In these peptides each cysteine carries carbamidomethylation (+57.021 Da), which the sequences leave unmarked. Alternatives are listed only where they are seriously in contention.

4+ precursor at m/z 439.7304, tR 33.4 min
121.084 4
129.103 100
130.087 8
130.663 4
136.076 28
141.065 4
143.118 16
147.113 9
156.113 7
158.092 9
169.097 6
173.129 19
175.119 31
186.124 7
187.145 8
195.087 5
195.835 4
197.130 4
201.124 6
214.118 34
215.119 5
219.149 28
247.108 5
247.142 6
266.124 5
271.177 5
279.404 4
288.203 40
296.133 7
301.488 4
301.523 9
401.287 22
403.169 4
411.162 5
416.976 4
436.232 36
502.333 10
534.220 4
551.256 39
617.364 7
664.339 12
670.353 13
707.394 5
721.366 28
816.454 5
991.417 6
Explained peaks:
y1+	175.119
y2+	288.203
y3+	401.287
y4+	502.333
y5+	617.364
y8+	816.454
b2+	247.142
y1-NH3+	158.092
y2-NH3+	271.177
a2+	219.149
internal AGH	266.124
imm(Y)	136.076
Putative peptide: FVQYAGHHGAADTLLR
Match probability: 90%
Runners-up: none
Chemical formula: C79H118N24O22; Theoretical neutral mass: 1754.8853 Da; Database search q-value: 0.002; Observed mass: 1754.892 Da; Order not shown by the fragments: F1-V2, Q3-H8, G9-A11

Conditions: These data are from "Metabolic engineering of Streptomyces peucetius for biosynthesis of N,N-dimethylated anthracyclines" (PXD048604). Organism of origin: Streptomyces peucetius subsp. caesius. Proteins were digested with trypsin. Fragmentation: HCD; instrument: Q Exactive HF.